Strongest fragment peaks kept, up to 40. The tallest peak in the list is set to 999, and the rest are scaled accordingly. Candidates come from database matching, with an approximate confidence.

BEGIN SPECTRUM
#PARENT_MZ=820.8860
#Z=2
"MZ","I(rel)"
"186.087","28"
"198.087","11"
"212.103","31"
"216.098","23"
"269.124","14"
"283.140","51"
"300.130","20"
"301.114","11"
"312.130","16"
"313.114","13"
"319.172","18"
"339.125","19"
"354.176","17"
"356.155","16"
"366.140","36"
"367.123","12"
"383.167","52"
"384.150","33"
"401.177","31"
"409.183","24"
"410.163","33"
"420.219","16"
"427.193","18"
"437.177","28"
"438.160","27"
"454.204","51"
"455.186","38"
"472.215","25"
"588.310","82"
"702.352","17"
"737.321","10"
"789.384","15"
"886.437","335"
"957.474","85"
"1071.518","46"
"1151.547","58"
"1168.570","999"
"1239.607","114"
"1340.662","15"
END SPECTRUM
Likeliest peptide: ANNTAPNAPSNPATGSR with an M+1 precursor 0.90
Modified residues: none
Calculated mass: 1638.7710 Da
Bonds covered: 12 of 16
Measured neutral mass: 1639.757 Da (M+1 peak)
Residues whose order the peaks leave open: A1-N2, P12-A13, G15-R17
Identified fragments: y12 1168.570, y9 886.437, y13 1239.607, y10 957.474, y6 588.310, y12-NH3 1151.547, b4-H2O 383.167, internal APN 283.140, b5-H2O 454.204, y11 1071.518, b5-NH3 455.186, b4-NH3 384.150, internal PN 212.103, b4 401.177, b2 186.087, b5 472.215, internal NT 216.098, b3 300.130, y3 319.172, internal APNA 354.176, y7 702.352, y4 420.219, y8 789.384, y14 1340.662, internal NT-H2O 198.087, b8-NH3 737.321

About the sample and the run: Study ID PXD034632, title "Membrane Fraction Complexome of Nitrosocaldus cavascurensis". The sample derives from Candidatus Nitrosocaldus cavascurensis. Conditions of this sample: material: cell membrane fraction; medium: freshwater medium with 1 mM ammonium chloride and 1 mM pyruvate; setting: bioreactor batch culture at 68 °C, pH 7.0; extract: n-dodecyl-beta-D-maltoside solubilized membrane proteins, blue-native PAGE gel bands. The enzyme used for digestion was trypsin. Analysis was carried out on Q Exactive HF. Peaks come from MaxQuant's processed lists, in which most multiply charged fragments are given as 1+.